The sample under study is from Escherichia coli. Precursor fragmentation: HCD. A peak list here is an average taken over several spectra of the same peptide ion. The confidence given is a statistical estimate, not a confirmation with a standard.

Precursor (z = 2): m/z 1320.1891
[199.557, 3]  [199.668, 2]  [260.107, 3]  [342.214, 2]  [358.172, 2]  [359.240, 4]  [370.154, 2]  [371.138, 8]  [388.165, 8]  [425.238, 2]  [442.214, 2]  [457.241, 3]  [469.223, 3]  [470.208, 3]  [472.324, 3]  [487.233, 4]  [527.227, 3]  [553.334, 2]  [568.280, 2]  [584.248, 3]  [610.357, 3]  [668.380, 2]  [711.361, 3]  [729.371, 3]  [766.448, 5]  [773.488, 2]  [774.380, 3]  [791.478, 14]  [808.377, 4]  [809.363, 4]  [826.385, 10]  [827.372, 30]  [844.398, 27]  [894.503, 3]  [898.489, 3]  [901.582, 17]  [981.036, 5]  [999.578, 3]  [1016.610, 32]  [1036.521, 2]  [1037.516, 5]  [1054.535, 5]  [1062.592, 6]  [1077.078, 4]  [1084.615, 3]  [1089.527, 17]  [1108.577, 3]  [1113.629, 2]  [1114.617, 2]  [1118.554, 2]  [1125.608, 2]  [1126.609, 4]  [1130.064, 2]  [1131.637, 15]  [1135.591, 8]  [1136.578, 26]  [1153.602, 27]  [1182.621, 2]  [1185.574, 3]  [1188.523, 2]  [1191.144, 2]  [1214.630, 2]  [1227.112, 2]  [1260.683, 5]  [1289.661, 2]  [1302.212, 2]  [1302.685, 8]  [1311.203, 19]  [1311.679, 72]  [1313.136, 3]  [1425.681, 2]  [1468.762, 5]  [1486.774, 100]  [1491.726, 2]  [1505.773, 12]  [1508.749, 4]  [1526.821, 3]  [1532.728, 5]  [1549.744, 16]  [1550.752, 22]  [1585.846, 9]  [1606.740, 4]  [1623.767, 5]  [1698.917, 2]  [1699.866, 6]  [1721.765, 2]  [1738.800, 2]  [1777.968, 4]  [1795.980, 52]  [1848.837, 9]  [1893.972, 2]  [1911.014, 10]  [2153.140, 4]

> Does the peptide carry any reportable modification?
Yes, the peptide has deamidation on N15.

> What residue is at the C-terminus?
Arginine, R.

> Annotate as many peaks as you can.
y3: 359.240
y4: 472.324
y7: 773.488
y8: 901.582
y9: 1016.610
y10: 1131.637
y11: 1260.683
y13: 1486.774
y14: 1585.846
y15: 1698.917
y16: 1795.980
y16++: 898.489
y17: 1911.014
y20: 2153.140
y20++: 1077.078
y21++: 1126.609
b2: 260.107
b3: 388.165
b4: 487.233
b7: 729.371
b8: 844.398
b10: 1054.535
b11: 1153.602
b14: 1508.749
b15: 1623.767
b16: 1738.800
y3-NH3: 342.214
y9-NH3: 999.578
y10-H2O: 1113.629
y10-NH3: 1114.617
y13-H2O: 1468.762
y16-H2O: 1777.968
y17-NH3: 1893.972
b3-H2O: 370.154
b3-NH3: 371.138
b4-H2O: 469.223
b4-NH3: 470.208
b5-NH3: 527.227
b6-NH3: 584.248
b7-H2O: 711.361
b8-H2O: 826.385
b8-NH3: 827.372
b10-H2O: 1036.521
b10-NH3: 1037.516
b11-H2O: 1135.591
b11-NH3: 1136.578
b14-NH3: 1491.726
b15-NH3: 1606.740
b16-NH3: 1721.765
a11: 1125.608
precursor-NH3++: 1311.679
int. GGKD: 358.172
int. DPLV: 425.238

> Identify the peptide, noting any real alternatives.
QMQVGGKDPLVPEEN(deam)DKTTVIALR [confident]